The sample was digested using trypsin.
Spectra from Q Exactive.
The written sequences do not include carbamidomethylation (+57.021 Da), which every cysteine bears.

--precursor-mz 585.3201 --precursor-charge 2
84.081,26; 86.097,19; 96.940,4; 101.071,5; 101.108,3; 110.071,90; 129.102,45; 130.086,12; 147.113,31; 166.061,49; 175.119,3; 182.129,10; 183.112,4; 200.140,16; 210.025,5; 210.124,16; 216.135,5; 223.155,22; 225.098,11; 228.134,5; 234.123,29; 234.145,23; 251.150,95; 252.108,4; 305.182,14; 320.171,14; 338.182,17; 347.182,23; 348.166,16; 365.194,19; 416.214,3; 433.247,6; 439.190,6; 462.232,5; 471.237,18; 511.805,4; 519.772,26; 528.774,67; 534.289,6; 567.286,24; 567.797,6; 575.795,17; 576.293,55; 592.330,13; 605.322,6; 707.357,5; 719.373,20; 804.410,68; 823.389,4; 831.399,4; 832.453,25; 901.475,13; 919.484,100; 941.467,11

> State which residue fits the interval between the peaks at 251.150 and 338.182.
The interval measures 87.032 and matches serine (S), residue mass 87.032.

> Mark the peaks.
[(919.484, "y(9)"), (251.150, "b(2)"), (110.071, "immonium H"), (528.774, "y(10) 2+"), (129.102, "y(1)-H2O"), (147.113, "y(1)"), (519.772, "y(10)-H2O 2+"), (84.081, "immonium K-NH3"), (832.453, "y(8)"), (234.145, "y(2)"), (223.155, "a(2)"), (719.373, "y(7)"), (86.097, "immonium L/I"), (338.182, "b(3)"), (305.182, "y(3)"), (320.171, "b(3)-H2O"), (901.475, "y(9)-H2O"), (130.086, "y(1)-NH3"), (225.098, "internal HS"), (534.289, "y(5)"), (605.322, "y(6)"), (101.071, "immonium Q"), (216.135, "y(2)-H2O"), (101.108, "immonium K"), (416.214, "y(4)-NH3")]

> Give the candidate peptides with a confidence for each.
  IHSINATQASK | 99%
Looks chimeric with: QVHPDTGISSK (2+, m/z 584.80): b(2) 228.134, b(3) 365.194, y(6) 592.330, y(7) 707.357, y(8) 804.410, y(9) 941.467